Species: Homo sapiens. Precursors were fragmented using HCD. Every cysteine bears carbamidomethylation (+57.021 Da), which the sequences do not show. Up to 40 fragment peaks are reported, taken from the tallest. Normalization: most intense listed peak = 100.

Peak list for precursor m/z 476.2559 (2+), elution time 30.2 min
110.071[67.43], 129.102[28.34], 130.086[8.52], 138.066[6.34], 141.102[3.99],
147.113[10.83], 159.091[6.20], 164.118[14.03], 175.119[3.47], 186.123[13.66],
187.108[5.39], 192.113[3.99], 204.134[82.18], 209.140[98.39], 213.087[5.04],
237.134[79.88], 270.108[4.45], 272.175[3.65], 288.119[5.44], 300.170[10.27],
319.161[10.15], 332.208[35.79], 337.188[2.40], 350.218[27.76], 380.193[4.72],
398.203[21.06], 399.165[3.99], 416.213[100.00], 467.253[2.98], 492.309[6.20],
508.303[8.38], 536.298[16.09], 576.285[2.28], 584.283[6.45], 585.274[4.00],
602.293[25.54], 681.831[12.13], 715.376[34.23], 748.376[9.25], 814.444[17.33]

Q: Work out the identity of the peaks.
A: {"y(1) +K": 147.113, "y(2) +G": 204.134, "y(3) +D": 319.161, "y(4) +P": 416.213, "y(5) +W": 602.293, "y(6) +I": 715.376, "y(7) +V": 814.444, "b(2) +HV": 237.134, "b(3) +I": 350.218, "b(4) +W": 536.298, "b(6) +PD": 748.376, "y(1)-18": 129.102, "y(1)-17": 130.086, "y(2)-18": 186.123, "y(2)-17": 187.108, "y(4)-18": 398.203, "y(5)-18": 584.283, "b(3)-18": 332.208, "a(2)": 209.140, "a(4)": 508.303, "parent-18^2": 467.253, "int PD": 213.087, "int PDG": 270.108, "int IW-28": 272.175, "int IW": 300.170, "int WPD": 399.165, "imm. H": 110.071, "imm. W": 159.091}

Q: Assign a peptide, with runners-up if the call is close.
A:
- HVIWPDGK (confidence 0.99)

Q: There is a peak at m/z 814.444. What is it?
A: The signal at m/z 814.444 corresponds to y(7), namely the last 7 residues (VIWPDGK), charge 1+.